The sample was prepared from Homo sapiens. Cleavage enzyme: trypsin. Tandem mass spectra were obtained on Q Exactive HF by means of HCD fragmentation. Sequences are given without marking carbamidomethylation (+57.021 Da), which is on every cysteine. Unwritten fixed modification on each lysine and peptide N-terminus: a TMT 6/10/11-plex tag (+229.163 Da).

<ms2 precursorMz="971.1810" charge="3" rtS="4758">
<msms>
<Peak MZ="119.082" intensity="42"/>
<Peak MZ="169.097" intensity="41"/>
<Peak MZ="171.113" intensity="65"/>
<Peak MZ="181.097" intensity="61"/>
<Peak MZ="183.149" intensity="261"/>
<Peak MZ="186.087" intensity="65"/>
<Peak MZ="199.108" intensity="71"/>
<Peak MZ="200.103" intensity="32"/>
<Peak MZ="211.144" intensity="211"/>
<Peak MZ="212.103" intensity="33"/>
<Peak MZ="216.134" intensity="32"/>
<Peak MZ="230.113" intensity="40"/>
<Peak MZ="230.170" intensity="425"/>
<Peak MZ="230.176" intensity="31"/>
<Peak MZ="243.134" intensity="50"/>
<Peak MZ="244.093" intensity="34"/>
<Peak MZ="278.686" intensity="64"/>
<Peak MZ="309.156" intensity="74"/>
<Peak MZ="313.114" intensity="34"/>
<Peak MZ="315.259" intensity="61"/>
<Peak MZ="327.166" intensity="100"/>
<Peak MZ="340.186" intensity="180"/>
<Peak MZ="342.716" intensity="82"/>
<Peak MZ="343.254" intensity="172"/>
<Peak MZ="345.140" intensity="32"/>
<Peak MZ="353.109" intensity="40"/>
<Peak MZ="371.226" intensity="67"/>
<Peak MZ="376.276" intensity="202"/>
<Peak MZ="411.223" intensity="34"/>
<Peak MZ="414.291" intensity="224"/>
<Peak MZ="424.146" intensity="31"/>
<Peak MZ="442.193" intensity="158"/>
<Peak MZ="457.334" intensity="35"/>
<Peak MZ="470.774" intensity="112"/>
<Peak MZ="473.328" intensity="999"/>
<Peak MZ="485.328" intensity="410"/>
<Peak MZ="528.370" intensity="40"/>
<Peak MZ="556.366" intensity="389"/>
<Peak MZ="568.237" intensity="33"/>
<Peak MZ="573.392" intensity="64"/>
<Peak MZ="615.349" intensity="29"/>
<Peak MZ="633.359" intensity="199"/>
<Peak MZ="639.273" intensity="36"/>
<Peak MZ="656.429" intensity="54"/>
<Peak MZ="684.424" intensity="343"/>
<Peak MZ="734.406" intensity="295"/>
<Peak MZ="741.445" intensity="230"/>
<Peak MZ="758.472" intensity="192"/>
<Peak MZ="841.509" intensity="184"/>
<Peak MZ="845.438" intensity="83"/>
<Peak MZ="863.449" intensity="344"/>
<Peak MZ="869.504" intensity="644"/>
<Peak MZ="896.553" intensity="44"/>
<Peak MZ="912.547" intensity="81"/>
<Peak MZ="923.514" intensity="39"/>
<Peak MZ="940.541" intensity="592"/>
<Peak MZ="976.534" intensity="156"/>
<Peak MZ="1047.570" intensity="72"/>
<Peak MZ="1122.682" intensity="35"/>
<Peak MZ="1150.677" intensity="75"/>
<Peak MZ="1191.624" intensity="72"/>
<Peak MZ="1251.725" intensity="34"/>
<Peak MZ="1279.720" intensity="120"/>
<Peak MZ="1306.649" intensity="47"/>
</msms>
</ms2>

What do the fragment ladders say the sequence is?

The 3+ precursor at m/z 971.1810 corresponds to a neutral mass of 2910.521 Da.

The y ions, taken from the C-terminus, build up from water plus a proton (19.018):
y1 376.276: +357.258 = K(+229.16)
y2 473.328: +97.052 = P
y3 633.359: +160.031 = C(+57.02)
y4 734.406: +101.047 = T
y5 863.449: +129.043 = E
y6 976.534: +113.085 = L/I
y7 1047.570: +71.036 = A
y9 1191.624: +144.054 = possibly G + S
y10 1306.649: +115.025 = D
From the end of the y ladder to the whole peptide (MH+): 1604.88 = residues not identified by this step

From the N-terminus, the b series, with one proton (1.007) as its origin:
b1 343.254: +342.247 = L/I with the terminal +229.16
b2 414.291: +71.037 = A
b3 485.328: +71.037 = A
b4 556.366: +71.038 = A
b5 684.424: +128.058 = Q
b6 741.445: +57.021 = G
b7 869.504: +128.059 = Q
b8 940.541: +71.037 = A
b10 1150.677: +210.136 = possibly L/I + P
b11 1279.720: +129.043 = E

Between the cleavages of b 1279.720 and y 1306.649, by the precursor mass: 326.17 = residues not identified by this step

Together the steps give LAAAQGQA(210.136 Da)E(326.17 Da)D(144.054 Da)ALETCPK, with each open stretch written as its mass. Mass does not tell L from I, so L stands for either.

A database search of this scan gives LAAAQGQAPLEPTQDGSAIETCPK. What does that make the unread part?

210.136 Da is PL, whose residues add up to 210.137.
326.17 Da is PTQ, whose residues add up to 326.159.
144.054 Da is GS, whose residues add up to 144.053.
The whole peptide comes to 2910.516 Da, against 2910.521 measured.

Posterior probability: 0.99
Identified fragments: 376.276 y1, 473.328 y2, 633.359 y3, 734.406 y4, 863.449 y5, 976.534 y6, 1047.570 y7, 1191.624 y9, 1306.649 y10, 343.254 b1, 414.291 b2, 485.328 b3, 556.366 b4, 684.424 b5, 741.445 b6, 869.504 b7, 940.541 b8, 1150.677 b10, 1279.720 b11, 615.349 y3-H2O, 845.438 y5-H2O, 923.514 b8-NH3, 315.259 a1, 457.334 a3, 528.370 a4, 656.429 a5, 841.509 a7, 912.547 a8, 1122.682 a10, 1251.725 a11, 169.097 int(AP), 171.113 int(PT-CO), 181.097 int(PT-H2O), 183.149 int(PL-CO), 186.087 int(QG), 199.108 int(PT), 200.103 int(AQ), 211.144 int(PL), 212.103 int(TQ-H2O), 230.113 int(TQ), 243.134 int(LE), 244.093 int(QD), 309.156 int(PTQ-H2O), 327.166 int(PTQ), 340.186 int(PLE), 345.140 int(TQD), 411.223 int(APLE), 442.193 int(PTQD), 230.170 tag ion